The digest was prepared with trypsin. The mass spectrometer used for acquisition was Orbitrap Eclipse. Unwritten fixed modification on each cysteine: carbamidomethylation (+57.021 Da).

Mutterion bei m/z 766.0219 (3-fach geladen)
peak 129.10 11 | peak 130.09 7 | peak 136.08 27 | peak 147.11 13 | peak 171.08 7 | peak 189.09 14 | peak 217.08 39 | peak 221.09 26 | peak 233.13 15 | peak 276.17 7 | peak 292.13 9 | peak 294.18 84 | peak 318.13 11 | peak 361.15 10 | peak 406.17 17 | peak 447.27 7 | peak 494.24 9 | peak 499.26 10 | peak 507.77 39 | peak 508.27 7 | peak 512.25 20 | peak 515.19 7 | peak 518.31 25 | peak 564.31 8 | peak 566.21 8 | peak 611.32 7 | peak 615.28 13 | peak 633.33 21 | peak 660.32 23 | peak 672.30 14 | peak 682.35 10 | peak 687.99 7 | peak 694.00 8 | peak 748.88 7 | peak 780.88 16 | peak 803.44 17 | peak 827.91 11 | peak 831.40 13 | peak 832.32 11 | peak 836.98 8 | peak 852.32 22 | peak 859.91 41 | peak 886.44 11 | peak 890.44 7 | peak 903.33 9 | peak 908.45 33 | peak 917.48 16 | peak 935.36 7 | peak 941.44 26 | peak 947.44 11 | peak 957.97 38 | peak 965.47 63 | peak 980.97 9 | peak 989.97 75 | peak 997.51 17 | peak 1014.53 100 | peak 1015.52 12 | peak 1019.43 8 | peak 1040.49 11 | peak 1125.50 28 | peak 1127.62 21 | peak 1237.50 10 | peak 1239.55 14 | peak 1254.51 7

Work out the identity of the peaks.
147.11 -> y1 +K | 447.27 -> y4 +SGR | 518.31 -> y5 +A | 633.33 -> y6 +D | 803.44 -> y8 +GL | 917.48 -> y9 +N | 1014.53 -> y10 +P | 507.77 -> y10^2 | 1127.62 -> y11 +L | 564.31 -> y11^2 | 780.88 -> y16^2 | 831.40 -> y17^2 +T | 859.91 -> y18^2 +G | 941.44 -> y19^2 +Y | 989.97 -> y20^2 +P | 660.32 -> y20^3 | 1040.49 -> y21^2 +T | 694.00 -> y21^3 | 217.08 -> b2 +TD | 318.13 -> b3 +T | 129.10 -> y1-H2O | 130.09 -> y1-NH3 | 997.51 -> y10-NH3 | 499.26 -> y10-NH3^2 | 748.88 -> y16-CH4SO^2 | 827.91 -> y18-CH4SO^2 | 957.97 -> y20-CH4SO^2 | 980.97 -> y20-H2O^2 | 189.09 -> a2 | 221.09 -> int(YG) | 136.08 -> imm. Y

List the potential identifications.
1) TDTPYGTGGGM[+15.9949]DLPNGLDASGRK | almost certain